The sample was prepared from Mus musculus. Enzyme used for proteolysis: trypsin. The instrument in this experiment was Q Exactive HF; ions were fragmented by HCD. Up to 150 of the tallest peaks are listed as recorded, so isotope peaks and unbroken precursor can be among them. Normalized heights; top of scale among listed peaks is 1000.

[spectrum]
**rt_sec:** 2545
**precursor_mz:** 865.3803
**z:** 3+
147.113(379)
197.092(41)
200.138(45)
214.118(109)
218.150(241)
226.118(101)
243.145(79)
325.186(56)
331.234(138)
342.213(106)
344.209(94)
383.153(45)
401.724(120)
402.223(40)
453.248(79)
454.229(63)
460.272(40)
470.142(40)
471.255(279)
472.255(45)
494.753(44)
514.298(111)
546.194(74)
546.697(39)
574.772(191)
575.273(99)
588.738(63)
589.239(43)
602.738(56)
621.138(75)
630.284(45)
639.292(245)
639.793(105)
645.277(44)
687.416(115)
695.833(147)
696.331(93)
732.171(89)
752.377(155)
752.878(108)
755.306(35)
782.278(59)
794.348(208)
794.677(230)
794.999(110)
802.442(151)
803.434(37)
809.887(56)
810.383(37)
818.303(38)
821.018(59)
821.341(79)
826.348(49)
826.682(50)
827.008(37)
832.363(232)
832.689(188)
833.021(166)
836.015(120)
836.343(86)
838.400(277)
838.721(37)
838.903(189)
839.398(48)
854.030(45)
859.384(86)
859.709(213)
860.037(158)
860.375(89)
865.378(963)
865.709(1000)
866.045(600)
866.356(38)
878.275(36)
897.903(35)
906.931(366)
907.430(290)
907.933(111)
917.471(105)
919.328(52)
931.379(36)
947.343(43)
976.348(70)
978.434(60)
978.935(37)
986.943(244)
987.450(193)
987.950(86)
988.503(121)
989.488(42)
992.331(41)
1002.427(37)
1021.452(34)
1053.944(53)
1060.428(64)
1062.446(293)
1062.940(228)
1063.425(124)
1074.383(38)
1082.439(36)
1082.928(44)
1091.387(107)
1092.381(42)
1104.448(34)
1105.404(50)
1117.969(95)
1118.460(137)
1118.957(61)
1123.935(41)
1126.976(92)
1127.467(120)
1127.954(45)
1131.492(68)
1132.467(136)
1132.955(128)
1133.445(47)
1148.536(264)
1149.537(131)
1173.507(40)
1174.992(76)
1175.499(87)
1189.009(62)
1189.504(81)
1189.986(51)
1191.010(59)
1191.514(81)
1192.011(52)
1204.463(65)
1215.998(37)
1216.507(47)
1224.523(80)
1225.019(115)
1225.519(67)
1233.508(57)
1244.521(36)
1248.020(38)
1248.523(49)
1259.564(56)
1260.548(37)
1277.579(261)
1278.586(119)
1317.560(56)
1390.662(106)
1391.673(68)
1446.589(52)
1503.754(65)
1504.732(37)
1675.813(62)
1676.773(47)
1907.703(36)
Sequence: VNKEC(+47.98)C(+57.02)HGDLLEC(+57.02)ADDRAELAK
Confidence: 0.90
Elemental formula: C102H168N32O41S3; Bond coverage: 20 of 21; Protein: Albumin (Alb, P07724); Taxon: Mus musculus; Precursor neutral mass: 2593.119 Da; Order taken from the database: R17-A18
Fragment annotation: 147.113 is y1, 197.092 is b2-17, 200.138 is y2-18, 214.118 is b2, 218.150 is y2, 243.145 is internal-NK, 325.186 is b3-17, 331.234 is y3, 342.213 is b3, 344.209 is y6(2+), 401.724 is y7(2+), 402.223 is y7(2+) isotope, 453.248 is b4-18, 454.229 is b4-17, 460.272 is y4, 470.142 is internal-C(+57.02)HGD, 471.255 is b4, 472.255 is b4 isotope, 494.753 is y9(2+), 546.194 is b9(2+), 546.697 is b9(2+) isotope, 574.772 is y10(2+), 575.273 is y10(2+) isotope, 602.738 is b10(2+), 630.284 is y11-18(2+), 639.292 is y11(2+), 639.793 is y11(2+) isotope, 687.416 is y6, 695.833 is y12(2+), 696.331 is y12(2+) isotope, 752.377 is y13(2+), 752.878 is y13(2+) isotope, 782.278 is b6, 794.348 is y20(3+), 794.677 is y20(3+) isotope, 802.442 is y7, 809.887 is y14(2+), 810.383 is y14(2+) isotope, 832.363 is y21(3+), 838.400 is y15(2+), 838.903 is y15(2+) isotope, 839.398 is y15(2+) 2nd isotope, 859.384 is prec-18(3+), 859.709 is prec-17(3+), 860.037 is prec-17(3+) isotope, 860.375 is prec-17(3+) 2nd isotope, 865.378 is prec(3+), 865.709 is prec(3+) isotope, 866.045 is prec(3+) 2nd isotope, 906.931 is y16(2+), 907.430 is y16(2+) isotope, 907.933 is y16(2+) 2nd isotope, 917.471 is y8, 919.328 is b7, 976.348 is b8, 978.434 is y17-17(2+), 978.935 is y17-17(2+) isotope, 986.943 is y17(2+), 987.450 is y17(2+) isotope, 987.950 is y17(2+) 2nd isotope, 988.503 is y9, 1053.944 is y18-17(2+), 1062.446 is y18(2+), 1062.940 is y18(2+) isotope, 1091.387 is b9, 1092.381 is b9 isotope, 1117.969 is y19-18(2+), 1123.935 is b19-17(2+), 1126.976 is y19(2+), 1131.492 is y10-17, 1132.467 is b19(2+), 1148.536 is y10, 1149.537 is y10 isotope, 1189.009 is b20(2+), 1189.504 is b20(2+) isotope, 1191.010 is y20(2+), 1191.514 is y20(2+) isotope, 1192.011 is y20(2+) 2nd isotope, 1204.463 is b10, 1215.998 is b21-17(2+), 1216.507 is b21-17(2+) isotope, 1224.523 is b21(2+), 1225.019 is b21(2+) isotope, 1225.519 is b21(2+) 2nd isotope, 1248.020 is y21(2+), 1248.523 is y21(2+) isotope, 1259.564 is y11-18, 1260.548 is y11-17, 1277.579 is y11, 1278.586 is y11 isotope, 1317.560 is b11, 1390.662 is y12, 1391.673 is y12 isotope, 1446.589 is b12, 1503.754 is y13, 1675.813 is y15, 1907.703 is b16